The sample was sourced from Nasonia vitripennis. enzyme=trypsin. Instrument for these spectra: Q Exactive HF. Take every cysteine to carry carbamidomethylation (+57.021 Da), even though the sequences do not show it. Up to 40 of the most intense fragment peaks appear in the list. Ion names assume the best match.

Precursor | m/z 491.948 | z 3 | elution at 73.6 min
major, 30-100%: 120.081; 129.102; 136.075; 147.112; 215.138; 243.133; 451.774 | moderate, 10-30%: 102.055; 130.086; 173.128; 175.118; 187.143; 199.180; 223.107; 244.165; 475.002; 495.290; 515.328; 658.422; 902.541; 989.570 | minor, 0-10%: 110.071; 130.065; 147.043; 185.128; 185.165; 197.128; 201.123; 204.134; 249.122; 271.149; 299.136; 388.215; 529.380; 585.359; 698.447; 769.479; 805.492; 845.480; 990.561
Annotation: 175.12 y1 +R, 529.38 y4 +IIK, 658.42 y5 +E, 805.49 y6 +F, 902.54 y7 +P, 451.77 y7^2, 989.57 y8 +S, 495.29 y8^2, 243.13 b2 +IE, 215.14 a2, 102.06 E immonium, 120.08 F immonium
Suggested sequence: IELESPFEIIKR (firm, 99%)
Modified residues: none; Molecular formula: C68H112N16O20; Calculated mass: 1472.8239 Da; Matched intensity: 42%; Bond coverage: 7 of 11; Source protein: Exocyst complex component 3 (100118777, A0A7M7G3I5); Organism: Nasonia vitripennis; Precursor neutral mass: 1472.822 Da; Order taken from the database: I1-E2, L3-E4, I9-K11